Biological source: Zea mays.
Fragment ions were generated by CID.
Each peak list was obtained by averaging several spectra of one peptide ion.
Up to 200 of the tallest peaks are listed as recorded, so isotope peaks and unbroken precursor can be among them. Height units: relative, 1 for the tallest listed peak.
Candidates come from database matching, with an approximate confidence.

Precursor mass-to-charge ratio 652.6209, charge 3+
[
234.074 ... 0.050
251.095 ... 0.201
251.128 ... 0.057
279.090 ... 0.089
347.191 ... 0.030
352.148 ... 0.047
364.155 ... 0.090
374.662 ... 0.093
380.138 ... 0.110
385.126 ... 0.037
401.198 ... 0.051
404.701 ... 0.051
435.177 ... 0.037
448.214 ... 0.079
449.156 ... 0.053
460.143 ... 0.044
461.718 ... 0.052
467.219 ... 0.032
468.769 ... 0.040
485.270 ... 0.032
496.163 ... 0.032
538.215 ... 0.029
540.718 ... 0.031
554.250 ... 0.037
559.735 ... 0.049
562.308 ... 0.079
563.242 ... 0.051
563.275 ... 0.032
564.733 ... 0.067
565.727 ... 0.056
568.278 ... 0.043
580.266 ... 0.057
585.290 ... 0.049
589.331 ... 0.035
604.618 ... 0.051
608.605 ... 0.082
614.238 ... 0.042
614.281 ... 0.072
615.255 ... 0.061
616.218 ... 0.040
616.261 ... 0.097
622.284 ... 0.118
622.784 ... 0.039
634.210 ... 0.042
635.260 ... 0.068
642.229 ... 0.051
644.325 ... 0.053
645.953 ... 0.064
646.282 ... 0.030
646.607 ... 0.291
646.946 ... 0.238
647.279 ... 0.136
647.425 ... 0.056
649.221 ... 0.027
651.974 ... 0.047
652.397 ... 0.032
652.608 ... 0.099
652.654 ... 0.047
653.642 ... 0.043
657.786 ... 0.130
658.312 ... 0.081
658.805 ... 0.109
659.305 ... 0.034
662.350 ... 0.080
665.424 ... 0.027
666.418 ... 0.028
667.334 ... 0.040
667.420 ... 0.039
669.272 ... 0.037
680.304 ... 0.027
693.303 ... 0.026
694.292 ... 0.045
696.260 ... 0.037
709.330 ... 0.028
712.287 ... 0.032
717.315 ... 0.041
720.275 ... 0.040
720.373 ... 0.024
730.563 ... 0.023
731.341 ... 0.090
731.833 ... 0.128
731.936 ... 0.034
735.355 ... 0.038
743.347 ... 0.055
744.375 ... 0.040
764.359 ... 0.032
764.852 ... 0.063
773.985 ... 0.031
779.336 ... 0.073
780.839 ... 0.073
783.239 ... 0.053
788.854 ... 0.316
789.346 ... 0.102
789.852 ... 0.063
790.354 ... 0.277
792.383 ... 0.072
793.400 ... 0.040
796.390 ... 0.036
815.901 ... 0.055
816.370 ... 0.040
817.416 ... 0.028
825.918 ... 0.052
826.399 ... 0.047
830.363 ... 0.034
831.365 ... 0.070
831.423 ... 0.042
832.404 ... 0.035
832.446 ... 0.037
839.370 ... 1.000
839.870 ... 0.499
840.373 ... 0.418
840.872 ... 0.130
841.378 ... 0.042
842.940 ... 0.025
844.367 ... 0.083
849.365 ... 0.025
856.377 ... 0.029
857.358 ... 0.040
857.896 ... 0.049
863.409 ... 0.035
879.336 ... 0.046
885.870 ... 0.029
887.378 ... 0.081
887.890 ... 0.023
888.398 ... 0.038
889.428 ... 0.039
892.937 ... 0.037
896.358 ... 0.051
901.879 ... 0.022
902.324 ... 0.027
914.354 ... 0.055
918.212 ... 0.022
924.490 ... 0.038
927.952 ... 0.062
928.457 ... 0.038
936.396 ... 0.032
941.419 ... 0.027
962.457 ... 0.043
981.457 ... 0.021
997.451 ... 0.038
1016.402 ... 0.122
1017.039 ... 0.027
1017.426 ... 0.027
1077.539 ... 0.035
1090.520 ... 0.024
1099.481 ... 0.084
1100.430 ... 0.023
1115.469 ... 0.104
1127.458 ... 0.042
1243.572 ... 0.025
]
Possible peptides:
* DYTDFAKVC(cam)FENFGDK 99%
Mods: carbamidomethylation on C9
Theoretical neutral mass: 1954.8407 Da
Explained intensity: 47%
Peak labels:
839.370: y14^2
839.870: y14^2 M+1
840.373: y14^2 M+2
788.854: y13^2
646.607: precursor-H2O^3
646.946: precursor-H2O^3 M+1
251.095: a2
647.279: precursor-H2O^3 M+2
840.872: y14^2 M+3
731.833: y12^2 M+1
1016.402: y8
622.284: y10^2
380.138: b3
1115.469: y9
789.346: y13^2 M+1
652.608: precursor^3
731.341: y12^2
279.090: b2
448.214: y4-H2O
789.852: y13^2 M+2
615.255: b10-H2O^2
580.266: y5
461.718: b8-H2O^2
563.242: y5-NH3
642.229: b5
896.358: b15-H2O^2
352.148: a3
614.238: a5
622.784: y10^2 M+1
435.177: int. TDFA
830.363: y14-H2O^2
538.215: int. FENF
856.377: y7
1243.572: y10